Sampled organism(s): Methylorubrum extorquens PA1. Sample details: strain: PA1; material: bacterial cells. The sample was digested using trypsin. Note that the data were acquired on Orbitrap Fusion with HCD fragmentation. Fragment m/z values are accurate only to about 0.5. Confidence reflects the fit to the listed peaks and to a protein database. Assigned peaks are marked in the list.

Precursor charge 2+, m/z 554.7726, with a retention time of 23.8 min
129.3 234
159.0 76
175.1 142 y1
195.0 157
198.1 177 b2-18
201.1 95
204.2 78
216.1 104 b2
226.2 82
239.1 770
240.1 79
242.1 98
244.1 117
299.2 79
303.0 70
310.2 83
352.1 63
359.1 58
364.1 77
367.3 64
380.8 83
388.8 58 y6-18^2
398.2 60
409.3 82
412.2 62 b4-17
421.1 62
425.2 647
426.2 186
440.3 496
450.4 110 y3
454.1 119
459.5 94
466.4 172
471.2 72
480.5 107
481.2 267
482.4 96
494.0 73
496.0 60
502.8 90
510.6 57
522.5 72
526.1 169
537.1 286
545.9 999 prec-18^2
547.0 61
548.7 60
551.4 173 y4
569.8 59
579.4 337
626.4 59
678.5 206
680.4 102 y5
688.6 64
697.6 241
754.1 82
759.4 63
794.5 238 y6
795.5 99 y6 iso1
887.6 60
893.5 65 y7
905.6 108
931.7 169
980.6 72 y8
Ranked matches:
1. QSVNETFQR, 0.99
Modified residues: none
Error: -0.2 ppm
Bond coverage: 7 of 8
Source protein: BLUF domain-containing protein (BK022_16095, A0A1S1P3U3)
Residues: 66-74
Residues whose order the peaks leave open: F7-Q8